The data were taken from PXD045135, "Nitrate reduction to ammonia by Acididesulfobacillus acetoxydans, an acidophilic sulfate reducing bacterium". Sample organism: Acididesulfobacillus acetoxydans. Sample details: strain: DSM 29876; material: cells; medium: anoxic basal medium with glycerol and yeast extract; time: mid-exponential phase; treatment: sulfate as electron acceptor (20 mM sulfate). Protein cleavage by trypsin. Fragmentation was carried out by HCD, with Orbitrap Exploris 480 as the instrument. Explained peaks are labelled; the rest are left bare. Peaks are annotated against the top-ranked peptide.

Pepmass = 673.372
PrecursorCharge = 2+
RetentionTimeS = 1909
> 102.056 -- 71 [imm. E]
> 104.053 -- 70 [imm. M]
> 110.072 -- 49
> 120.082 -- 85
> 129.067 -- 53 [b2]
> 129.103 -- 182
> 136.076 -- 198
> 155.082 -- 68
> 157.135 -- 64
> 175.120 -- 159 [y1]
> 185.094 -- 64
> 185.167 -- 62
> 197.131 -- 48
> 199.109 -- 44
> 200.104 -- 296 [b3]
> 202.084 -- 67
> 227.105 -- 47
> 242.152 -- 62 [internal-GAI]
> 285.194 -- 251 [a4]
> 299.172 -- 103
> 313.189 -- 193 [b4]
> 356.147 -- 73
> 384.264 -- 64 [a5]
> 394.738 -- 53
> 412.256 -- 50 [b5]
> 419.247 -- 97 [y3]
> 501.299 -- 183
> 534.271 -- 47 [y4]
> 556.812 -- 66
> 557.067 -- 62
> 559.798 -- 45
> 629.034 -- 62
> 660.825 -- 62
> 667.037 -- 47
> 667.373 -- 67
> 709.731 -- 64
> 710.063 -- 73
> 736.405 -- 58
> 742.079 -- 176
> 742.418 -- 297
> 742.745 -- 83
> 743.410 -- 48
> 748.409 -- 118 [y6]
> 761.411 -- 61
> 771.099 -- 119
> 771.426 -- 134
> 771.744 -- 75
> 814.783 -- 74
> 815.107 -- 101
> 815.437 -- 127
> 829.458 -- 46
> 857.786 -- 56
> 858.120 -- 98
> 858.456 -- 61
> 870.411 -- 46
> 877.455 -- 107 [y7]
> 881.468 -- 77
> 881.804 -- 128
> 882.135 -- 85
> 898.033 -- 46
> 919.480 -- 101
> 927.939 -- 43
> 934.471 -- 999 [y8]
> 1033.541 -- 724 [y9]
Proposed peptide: AGAIVGETLDLMR
Conf.: 0.90
Mods: none
Chemical formula: C57H100N16O19S
Monoisotopic mass: 1344.7071 Da
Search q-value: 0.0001
Protein match: Methionine aminopeptidase (map, A0A8S0VVW3)
Organism: Acididesulfobacillus acetoxydans